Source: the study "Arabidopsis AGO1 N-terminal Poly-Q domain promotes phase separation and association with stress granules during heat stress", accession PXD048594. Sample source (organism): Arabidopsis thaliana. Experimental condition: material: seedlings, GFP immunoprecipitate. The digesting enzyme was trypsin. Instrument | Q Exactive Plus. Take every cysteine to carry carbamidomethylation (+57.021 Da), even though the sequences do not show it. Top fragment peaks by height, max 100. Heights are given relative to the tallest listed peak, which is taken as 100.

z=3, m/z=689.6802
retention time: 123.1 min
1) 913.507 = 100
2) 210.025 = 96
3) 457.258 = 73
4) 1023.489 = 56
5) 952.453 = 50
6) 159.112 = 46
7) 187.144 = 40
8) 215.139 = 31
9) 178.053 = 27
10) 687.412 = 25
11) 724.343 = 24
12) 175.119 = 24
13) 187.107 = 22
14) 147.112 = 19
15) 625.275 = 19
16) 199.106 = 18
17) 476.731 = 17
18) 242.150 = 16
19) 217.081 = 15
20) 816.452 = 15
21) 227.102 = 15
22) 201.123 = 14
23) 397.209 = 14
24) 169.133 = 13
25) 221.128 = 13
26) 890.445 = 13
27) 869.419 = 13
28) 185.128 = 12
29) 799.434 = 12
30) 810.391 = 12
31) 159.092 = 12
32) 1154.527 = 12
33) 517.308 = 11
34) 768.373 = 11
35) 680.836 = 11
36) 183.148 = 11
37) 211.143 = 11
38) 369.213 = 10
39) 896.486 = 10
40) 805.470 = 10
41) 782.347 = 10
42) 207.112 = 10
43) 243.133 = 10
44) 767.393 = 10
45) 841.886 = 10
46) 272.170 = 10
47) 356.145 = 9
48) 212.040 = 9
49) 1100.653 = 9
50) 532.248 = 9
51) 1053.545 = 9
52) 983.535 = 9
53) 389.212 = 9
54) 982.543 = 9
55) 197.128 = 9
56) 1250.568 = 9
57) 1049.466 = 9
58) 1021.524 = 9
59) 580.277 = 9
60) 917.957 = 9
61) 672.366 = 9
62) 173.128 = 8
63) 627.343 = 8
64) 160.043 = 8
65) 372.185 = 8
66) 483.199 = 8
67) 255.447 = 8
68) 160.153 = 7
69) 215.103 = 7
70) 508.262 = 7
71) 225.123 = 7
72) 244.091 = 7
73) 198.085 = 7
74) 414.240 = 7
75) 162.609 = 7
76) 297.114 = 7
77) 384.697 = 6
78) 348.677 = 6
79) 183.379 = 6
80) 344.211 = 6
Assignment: AAVMHDVLDAMPEGIKQNK
Match probability: 90%
Calculated mass: 2066.0289 Da
Bond coverage: 11 of 18
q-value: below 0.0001
Precursor neutral mass: 2066.019 Da
Order not shown by the fragments: A1-V3, M4-D6, L8-D9, G14-I15, Q17-N18
Annotation: 147.112 -> y1, 242.150 -> b3, 344.211 -> y6²⁺, 372.185 -> y3-NH3, 389.212 -> y3, 397.209 -> internal PEGI, 457.258 -> y8²⁺, 476.731 -> b9²⁺, 483.199 -> internal VMHD, 517.308 -> y4, 625.275 -> b6, 687.412 -> y6, 724.343 -> b7, 799.434 -> y7-NH3, 816.452 -> y7, 896.486 -> y8-NH3, 913.507 -> y8, 952.453 -> b9, 1023.489 -> b10, 1154.527 -> b11